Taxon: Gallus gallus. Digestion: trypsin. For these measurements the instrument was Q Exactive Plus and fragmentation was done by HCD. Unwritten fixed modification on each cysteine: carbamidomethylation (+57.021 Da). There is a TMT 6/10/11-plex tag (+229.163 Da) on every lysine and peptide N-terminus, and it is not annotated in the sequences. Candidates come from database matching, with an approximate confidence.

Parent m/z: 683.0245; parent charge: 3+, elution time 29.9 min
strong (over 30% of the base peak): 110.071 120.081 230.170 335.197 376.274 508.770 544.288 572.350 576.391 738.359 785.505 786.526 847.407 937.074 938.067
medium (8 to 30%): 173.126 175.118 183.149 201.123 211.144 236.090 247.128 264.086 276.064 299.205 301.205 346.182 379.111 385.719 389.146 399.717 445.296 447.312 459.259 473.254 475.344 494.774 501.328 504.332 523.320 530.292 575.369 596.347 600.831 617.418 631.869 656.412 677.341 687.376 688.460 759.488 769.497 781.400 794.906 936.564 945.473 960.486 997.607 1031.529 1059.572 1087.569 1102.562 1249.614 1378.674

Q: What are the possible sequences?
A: ARPDEFAALCDLLGNR [very strong, 99%]

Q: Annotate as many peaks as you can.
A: b11^2 (738.359) | b4^2 (335.197) | y5 (572.350) | whole tag (230.170) | y7 (847.407) | b7^2 (508.770) | immonium F (120.081) | b8^2 (544.288) | b5^2 (399.717) | y6 (687.376) | y8 (960.486) | y1 (175.118) | y9 (1031.529) | y3 (346.182) | b6^2 (473.254) | b9^2 (600.831) | b8 (1087.569) | b12^2 (794.906) | b5-NH3 (781.400) | y12 (1378.674) | b1 (301.205) | int(LCD) (389.146) | int(CD) (276.064) | y10 (1102.562) | a8 (1059.572) | parent-NH3^3 (677.341)

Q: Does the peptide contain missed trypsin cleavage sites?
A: Missed sites: 0.

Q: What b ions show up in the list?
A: b1, b4, b5, b6, b7, b8, b9, b11 and b12.